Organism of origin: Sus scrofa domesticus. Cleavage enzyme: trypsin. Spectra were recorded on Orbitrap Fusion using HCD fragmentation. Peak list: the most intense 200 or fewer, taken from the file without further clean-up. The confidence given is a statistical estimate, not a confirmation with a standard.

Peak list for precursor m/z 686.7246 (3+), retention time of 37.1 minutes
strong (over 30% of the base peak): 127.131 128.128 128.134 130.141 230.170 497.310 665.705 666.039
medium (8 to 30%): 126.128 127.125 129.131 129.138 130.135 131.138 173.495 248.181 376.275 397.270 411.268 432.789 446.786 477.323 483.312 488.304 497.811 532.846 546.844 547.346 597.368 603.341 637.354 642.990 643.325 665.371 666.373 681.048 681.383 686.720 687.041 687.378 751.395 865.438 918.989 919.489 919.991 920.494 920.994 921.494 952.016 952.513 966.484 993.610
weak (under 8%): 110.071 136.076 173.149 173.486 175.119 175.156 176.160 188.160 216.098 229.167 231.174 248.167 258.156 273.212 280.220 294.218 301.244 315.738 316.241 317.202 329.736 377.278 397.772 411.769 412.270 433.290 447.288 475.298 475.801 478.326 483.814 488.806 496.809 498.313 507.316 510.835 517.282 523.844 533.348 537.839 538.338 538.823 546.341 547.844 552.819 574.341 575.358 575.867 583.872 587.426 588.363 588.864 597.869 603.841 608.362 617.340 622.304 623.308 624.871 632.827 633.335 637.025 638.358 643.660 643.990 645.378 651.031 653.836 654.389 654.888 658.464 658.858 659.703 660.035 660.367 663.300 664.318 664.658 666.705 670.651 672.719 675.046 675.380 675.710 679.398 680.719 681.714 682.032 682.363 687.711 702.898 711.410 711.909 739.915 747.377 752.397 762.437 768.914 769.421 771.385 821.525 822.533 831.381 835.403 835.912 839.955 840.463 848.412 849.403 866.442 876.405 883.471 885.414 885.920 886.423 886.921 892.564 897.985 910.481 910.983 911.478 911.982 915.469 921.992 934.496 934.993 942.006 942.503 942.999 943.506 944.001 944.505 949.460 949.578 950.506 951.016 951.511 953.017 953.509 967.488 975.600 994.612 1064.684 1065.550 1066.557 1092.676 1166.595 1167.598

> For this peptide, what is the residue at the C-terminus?
It is lysine (K).

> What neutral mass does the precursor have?
2057.152 Da, calculated as (m/z − 1.00728) × 3.

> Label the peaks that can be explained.
128.134 = reporter ion; 497.310 = b5++; 130.141 = reporter ion; 128.128 = reporter ion; 230.170 = intact tag; 127.131 = reporter ion; 129.131 = reporter ion; 127.125 = reporter ion; 126.128 = reporter ion; 129.138 = reporter ion; 130.135 = reporter ion; 131.138 = reporter ion; 376.275 = y1+; 637.354 = y3+; 497.811 = b5++ iso1; 411.268 = b3++; 546.844 = b6++; 446.786 = b4++; 477.323 = y2+; 681.048 = precursor-NH3+++; 966.484 = y6+; 681.383 = precursor-NH3+++ iso1; 865.438 = y5+; 686.720 = precursor+++; 751.395 = y4+; 597.368 = b7++; 547.346 = b6++ iso1; 488.304 = b5-H2O++; 993.610 = b5+; 447.288 = b4++ iso1; 967.488 = y6+ iso1; 597.869 = b7++ iso1; 411.769 = b3++ iso1; 588.363 = b7-H2O++; 654.389 = b8++; 329.736 = b2++; 537.839 = b6-H2O++; 681.714 = precursor-NH3+++ iso2; 866.442 = y5+ iso1; 892.564 = b4+; 588.864 = b7-H2O++ iso1; 821.525 = b3+; 1092.676 = b6+; 949.460 = y6-NH3+; 994.612 = b5+ iso1; 587.426 = b1+; 654.888 = b8++ iso1; 711.410 = b9++; 638.358 = y3+ iso1; 488.806 = b5-H2O++ iso1; 848.412 = y5-NH3+; 498.313 = b5++ iso2; 752.397 = y4+ iso1; 231.174 = intact tag iso1; 658.464 = b2+; 538.338 = b6-H2O++ iso1; 1166.595 = y8+; 478.326 = y2+ iso1; 680.719 = precursor-H2O+++; 711.909 = b9++ iso1; 1065.550 = y7+; 412.270 = b3++ iso2; 702.898 = b9-NH3++; 547.844 = b6++ iso2; 294.218 = b1++; 975.600 = b5-H2O+; 1167.598 = y8+ iso1; 645.378 = b8-H2O++; 822.533 = b3+ iso1; 1064.684 = a6+; 136.076 = imm Y; 216.098 = internal TN; 1066.557 = y7+ iso1; 377.278 = y1+ iso1

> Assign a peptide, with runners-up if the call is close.
[TMT6plex]-K[TMT6plex]AYATVTNNC[Carbamidomethyl]TK[TMT6plex] [secure, 99%]

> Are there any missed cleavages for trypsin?
The peptide has 1, after K1.

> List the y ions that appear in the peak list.
y1, y2, y3, y4, y5, y6, y7 and y8.

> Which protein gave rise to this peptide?
Titin (A0A480SN35), residues 20018 to 20029 (not unique: other genes encoding it, 19).